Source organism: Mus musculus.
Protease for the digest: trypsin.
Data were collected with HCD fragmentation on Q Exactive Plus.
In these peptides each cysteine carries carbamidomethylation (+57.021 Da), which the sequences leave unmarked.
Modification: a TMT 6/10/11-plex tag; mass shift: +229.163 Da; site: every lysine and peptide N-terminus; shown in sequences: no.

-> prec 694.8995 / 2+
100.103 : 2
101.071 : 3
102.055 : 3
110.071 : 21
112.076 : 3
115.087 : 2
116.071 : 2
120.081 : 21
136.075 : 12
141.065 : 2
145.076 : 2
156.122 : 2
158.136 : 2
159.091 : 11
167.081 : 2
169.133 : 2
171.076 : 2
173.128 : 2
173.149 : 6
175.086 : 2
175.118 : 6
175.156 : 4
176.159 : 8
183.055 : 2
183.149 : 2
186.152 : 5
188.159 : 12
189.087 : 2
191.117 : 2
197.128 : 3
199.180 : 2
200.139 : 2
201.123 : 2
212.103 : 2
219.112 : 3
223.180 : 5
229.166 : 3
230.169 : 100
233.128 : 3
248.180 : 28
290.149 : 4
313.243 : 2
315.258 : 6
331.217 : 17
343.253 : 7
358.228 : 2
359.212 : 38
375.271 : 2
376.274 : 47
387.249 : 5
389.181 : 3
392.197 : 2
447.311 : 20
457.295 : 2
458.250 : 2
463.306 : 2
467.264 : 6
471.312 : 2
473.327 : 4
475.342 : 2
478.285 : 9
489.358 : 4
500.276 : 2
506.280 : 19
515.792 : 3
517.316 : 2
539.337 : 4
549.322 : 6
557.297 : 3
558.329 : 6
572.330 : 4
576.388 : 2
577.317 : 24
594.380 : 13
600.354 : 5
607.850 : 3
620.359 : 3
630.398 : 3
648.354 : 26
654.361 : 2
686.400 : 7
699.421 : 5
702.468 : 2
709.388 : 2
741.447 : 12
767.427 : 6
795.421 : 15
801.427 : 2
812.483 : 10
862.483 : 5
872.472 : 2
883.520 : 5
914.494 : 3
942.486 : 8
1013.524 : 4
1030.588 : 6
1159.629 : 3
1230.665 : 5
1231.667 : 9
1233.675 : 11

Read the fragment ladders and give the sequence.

The precursor at m/z 694.8995, charge 2+, has a neutral mass of 1387.784 Da.

y ladder as read from the C-terminus, with water plus a proton (19.018) as the base:
y1 376.274: +357.256 = K(+229.16)
y2 447.311: +71.037 = A
y3 594.380: +147.069 = F
y4 741.447: +147.067 = F
y5 812.483: +71.036 = A
y6 883.520: +71.037 = A
y7 1030.588: +147.068 = F
Taking the last y ion from MH+ leaves 358.20 = E with the terminal +229.16

b series from the N-terminal end, starting value H+ (1.007):
b1 359.212: +358.205 = E with the terminal +229.16
b2 506.280: +147.068 = F
b3 577.317: +71.037 = A
b4 648.354: +71.037 = A
b5 795.421: +147.067 = F
b6 942.486: +147.065 = F
b7 1013.524: +71.038 = A
(MH+ - H2O) less the final b ion: 357.26 = K(+229.16)

Calculated mass 1387.791 Da; matched peptide EFAAFFAK.

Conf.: 99%
Peak annotations:
| m/z | ion |
|---|---|
| 102.055 | E immonium |
| 120.081 | F immonium |
| 191.117 | internal-FA-28 |
| 219.112 | internal-FA |
| 230.169 | tag ion |
| 290.149 | internal-FAA |
| 331.217 | a1 |
| 359.212 | b1 |
| 376.274 | y1 |
| 447.311 | y2 |
| 478.285 | a2 |
| 506.280 | b2 |
| 549.322 | a3 |
| 577.317 | b3 |
| 594.380 | y3 |
| 620.359 | a4 |
| 648.354 | b4 |
| 741.447 | y4 |
| 767.427 | a5 |
| 795.421 | b5 |
| 812.483 | y5 |
| 883.520 | y6 |
| 914.494 | a6 |
| 942.486 | b6 |
| 1013.524 | b7 |
| 1030.588 | y7 |